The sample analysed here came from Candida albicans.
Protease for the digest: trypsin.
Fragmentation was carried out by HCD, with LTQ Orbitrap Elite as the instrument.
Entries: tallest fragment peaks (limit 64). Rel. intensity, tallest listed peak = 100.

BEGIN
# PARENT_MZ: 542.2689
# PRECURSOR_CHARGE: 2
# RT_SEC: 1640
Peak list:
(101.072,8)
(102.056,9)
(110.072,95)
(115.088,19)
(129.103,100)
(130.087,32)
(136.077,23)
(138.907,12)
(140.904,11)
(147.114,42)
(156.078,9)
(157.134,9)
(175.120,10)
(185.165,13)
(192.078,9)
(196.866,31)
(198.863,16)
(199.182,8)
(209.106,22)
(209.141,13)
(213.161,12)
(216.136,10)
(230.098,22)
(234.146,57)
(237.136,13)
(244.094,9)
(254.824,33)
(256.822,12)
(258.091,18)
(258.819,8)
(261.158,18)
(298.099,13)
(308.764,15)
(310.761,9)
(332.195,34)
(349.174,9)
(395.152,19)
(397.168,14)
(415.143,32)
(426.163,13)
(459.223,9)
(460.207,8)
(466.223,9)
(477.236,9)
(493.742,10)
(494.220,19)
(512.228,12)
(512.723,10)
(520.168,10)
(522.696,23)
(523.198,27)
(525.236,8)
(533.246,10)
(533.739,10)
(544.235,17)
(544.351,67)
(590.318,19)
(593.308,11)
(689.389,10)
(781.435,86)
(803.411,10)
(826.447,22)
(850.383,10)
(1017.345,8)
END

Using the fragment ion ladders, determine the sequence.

Given a precursor m/z of 542.2689 and a charge of 2+, the neutral mass equals 1082.523 Da.

Start at 19.018 (water plus a proton) and follow the y series from the C-terminus:
y1 147.114: +128.096 = K
y2 234.146: +87.032 = S
y3 349.174: +115.028 = D
y4 477.236: +128.062 = Q
y5 590.318: +113.082 = L/I
y6 689.389: +99.071 = V
y7 826.447: +137.058 = H
Final y -> MH+: 257.08 = a gap (could be C(+57.02) + P, or E + Q, in either order)

b ladder as read from the N-terminus, with a proton (1.007) as the base:
b2 258.091: +257.084 = a gap (could be C(+57.02) + P, or E + Q, in either order)
b3 395.152: +137.061 = H
b4 494.220: +99.068 = V

So far the sequence reads {257.084}HVLQDSK, with masses in place of the unread parts. Any L could be I.

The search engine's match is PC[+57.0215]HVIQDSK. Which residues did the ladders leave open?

- PC[+57.0215]: calculated 257.083, observed 257.084
Peptide mass: 1082.518 Da (calculated).

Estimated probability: 0.99
Assignments: 129.103 y1-H2O+, 110.072 Imm-H, 234.146 y2+, 147.114 y1+, 130.087 y1-NH3+, 230.098 a2+, 826.447 y7+, 494.220 b4+, 395.152 b3+, 590.318 y5+, 258.091 b2+, 397.168 int(C[+57.0215]HV), 493.742 y8++, 689.389 y6+, 216.136 y2-H2O+, 349.174 y3+, 466.223 a4+, 477.236 y4+, 459.223 y4-H2O+, 460.207 y4-NH3+, 101.072 Imm-Q